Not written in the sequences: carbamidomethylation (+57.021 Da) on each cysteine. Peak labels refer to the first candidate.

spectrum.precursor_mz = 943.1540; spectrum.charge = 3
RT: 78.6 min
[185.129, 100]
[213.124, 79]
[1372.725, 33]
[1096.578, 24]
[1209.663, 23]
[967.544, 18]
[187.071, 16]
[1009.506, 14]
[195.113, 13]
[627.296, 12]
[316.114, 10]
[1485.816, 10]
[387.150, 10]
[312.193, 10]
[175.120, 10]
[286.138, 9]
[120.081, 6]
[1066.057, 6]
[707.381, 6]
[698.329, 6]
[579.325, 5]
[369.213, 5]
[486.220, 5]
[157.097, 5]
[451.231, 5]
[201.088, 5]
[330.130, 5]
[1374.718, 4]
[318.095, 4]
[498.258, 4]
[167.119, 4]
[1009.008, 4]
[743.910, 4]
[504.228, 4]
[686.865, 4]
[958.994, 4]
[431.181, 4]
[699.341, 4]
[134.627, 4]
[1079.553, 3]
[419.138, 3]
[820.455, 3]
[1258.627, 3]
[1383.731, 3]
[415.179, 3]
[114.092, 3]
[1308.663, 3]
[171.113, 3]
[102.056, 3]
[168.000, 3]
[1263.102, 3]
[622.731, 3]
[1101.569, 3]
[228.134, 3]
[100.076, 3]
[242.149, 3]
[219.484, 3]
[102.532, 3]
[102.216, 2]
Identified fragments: y1 = 175.120, y3 = 451.231, y4 = 579.325, y5 = 707.381, y6 = 820.455, y7 = 967.544, y8 = 1096.578, y9 = 1209.663, y10 = 1372.725, y10^2 = 686.865, y11 = 1485.816, y16^2 = 1009.008, y21^2 = 1258.627, b2 = 213.124, b3 = 312.193, b4 = 369.213, b5 = 498.258, b6 = 627.296, b7 = 698.329, y8-17 = 1079.553, b2-18 = 195.113, a2 = 185.129, internal VG = 157.097, internal GE = 187.071, internal EA = 201.088, internal LQ = 242.149, internal VGE = 286.138, internal GEE = 316.114, internal SDD = 318.095, internal EEA = 330.130, internal GEEA = 387.150, internal VGEE = 415.179, internal TSDD = 419.138, internal SDDL = 431.181, imm(E) = 102.056, imm(F) = 120.081
Call: (ac)-AVVGEEALTSDDLLYLEFLQKFER, probability 90%
Modifications: acetylation on the N-terminus | Molecular formula: C129H199N29O42 | Theoretical neutral mass: 2826.4327 Da | Mass error: +2.6 ppm | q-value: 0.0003 | Protein match: V-type proton ATPase subunit B, brain isoform (ATP6V1B2, P21281)

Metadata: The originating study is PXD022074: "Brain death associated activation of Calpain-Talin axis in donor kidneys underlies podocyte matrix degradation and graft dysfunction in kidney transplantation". This sample is of Homo sapiens origin. Experimental condition: run type: fraction series; material: kidney cortex biopsy, pooled; fraction: gel slice 13. The protein sample was treated with trypsin for digestion. Run on Q Exactive HF.